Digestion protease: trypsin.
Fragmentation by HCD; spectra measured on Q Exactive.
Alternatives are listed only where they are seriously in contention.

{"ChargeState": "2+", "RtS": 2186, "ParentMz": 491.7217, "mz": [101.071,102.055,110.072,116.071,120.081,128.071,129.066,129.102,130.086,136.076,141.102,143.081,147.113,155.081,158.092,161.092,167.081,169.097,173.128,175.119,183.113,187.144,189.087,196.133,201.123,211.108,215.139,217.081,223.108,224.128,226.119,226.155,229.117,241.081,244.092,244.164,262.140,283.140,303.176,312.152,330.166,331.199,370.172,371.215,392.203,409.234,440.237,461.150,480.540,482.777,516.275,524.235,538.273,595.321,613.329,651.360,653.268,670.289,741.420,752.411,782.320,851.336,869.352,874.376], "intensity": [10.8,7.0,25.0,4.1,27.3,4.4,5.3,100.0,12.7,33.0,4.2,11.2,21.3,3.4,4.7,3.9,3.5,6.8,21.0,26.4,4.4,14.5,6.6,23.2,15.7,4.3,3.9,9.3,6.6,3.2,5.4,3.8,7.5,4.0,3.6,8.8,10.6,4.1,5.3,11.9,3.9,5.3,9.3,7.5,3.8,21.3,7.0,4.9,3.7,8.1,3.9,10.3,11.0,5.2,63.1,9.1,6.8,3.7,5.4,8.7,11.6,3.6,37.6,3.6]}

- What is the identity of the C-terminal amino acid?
  Lysine, K.

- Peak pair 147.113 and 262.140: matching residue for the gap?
  The interval measures 115.027 and matches aspartate (D), residue mass 115.027.

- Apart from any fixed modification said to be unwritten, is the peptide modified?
  No, none.

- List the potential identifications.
  ISEEDFDK (very high, 99%)

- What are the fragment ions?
  102.055 = E immonium | 120.081 = F immonium | 129.102 = y1-H2O | 130.086 = y1-NH3 | 147.113 = y1 | 173.128 = a2 | 183.113 = b2-H2O | 201.123 = b2 | 262.140 = y2 | 312.152 = b3-H2O | 330.166 = b3 | 461.150 = internal SEED | 524.235 = y4 | 782.320 = y6 | 851.336 = y7-H2O | 869.352 = y7

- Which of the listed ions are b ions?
  b2 and b3.